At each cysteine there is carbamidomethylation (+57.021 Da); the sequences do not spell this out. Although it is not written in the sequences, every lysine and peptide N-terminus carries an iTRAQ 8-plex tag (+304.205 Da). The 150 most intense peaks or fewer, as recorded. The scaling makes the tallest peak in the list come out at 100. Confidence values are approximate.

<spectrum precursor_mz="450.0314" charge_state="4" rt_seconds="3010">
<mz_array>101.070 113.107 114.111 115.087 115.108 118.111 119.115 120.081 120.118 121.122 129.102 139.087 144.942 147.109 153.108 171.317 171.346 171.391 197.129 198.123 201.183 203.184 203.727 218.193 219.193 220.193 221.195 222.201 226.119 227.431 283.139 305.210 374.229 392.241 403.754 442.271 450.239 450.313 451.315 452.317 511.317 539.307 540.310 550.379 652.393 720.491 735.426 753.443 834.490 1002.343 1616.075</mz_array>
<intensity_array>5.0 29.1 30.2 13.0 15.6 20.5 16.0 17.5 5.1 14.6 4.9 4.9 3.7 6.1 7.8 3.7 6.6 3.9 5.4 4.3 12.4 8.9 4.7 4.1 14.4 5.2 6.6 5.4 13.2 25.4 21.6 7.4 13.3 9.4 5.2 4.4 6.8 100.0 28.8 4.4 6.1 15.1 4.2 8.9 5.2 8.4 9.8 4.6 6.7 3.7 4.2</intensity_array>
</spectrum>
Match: SFLTVPQGLVK (prob. 99%)
PTMs: only the fixed ones
Elemental formula: C70[13C]14H141N19[15N]2O21
Matched intensity: 41%
Bond coverage: 6 of 10
Fragment matches: y2 550.379 | y4 720.491 | b1 392.241 | b2 539.307 | b3 652.393 | b4 753.443 | b4-H2O 735.426 | b5-H2O 834.490 | a2 511.317 | internal PQG 283.139 | imm. Q 101.070 | tag ion 305.210 | reporter ion 113.107 | reporter ion 114.111 | reporter ion 115.108 | reporter ion 118.111 | reporter ion 119.115 | reporter ion 120.118 | reporter ion 121.122 | b2 13C 540.310

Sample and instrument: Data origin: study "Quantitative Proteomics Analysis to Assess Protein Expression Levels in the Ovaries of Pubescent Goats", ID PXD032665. The origin of the sample is Capra hircus. Conditions of this sample: strain: Anhui white goat; material: ovary; itraq mix: prepubertal and pubertal ovaries. Cleaved with trypsin. The instrument was Q Exactive HF.